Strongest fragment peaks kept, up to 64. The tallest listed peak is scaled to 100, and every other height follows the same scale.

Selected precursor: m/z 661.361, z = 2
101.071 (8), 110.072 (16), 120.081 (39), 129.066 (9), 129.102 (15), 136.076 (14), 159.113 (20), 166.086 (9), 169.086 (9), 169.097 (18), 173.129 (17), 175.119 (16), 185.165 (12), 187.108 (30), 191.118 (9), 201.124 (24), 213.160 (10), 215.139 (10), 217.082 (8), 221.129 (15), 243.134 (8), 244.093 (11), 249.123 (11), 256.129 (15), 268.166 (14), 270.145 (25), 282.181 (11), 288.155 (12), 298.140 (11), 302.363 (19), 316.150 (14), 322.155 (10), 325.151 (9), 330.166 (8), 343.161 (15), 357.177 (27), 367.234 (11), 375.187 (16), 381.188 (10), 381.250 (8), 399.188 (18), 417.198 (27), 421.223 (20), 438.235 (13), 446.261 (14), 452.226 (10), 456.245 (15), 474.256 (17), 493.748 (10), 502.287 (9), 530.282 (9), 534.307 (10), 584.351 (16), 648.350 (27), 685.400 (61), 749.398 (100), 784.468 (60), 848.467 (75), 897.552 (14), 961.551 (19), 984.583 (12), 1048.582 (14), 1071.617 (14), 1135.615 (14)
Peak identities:
  749.398 y6
  848.467 y7
  685.400 y6-CH4SO
  784.468 y7-CH4SO
  187.108 b2
  648.350 y5
  270.145 internal SSL-H2O
  421.223 y3
  159.113 a2
  961.551 y8
  169.097 b2-H2O
  474.256 b5
  584.351 y5-CH4SO
  375.187 internal SSSL
  175.119 y1
  256.129 b3-H2O
  456.245 b5-H2O
  343.161 b4-H2O
  897.552 y8-CH4SO
  1048.582 y9
  1071.617 y10-CH4SO
  446.261 a5
  1135.615 y10
  984.583 y9-CH4SO
  288.155 internal SSL
  534.307 y4
  322.155 y2
Likeliest peptide: VSSSLVTNIVM(ox)R (confident, 99%)
Monoisotopic mass: 1320.7071 Da | Explained intensity: 58% | Residues the ladder does not order: V1-S2

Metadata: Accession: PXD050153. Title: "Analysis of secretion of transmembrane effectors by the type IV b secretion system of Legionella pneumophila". Species of origin: Legionella pneumophila. Protease used: trypsin. Acquired on Q Exactive with HCD.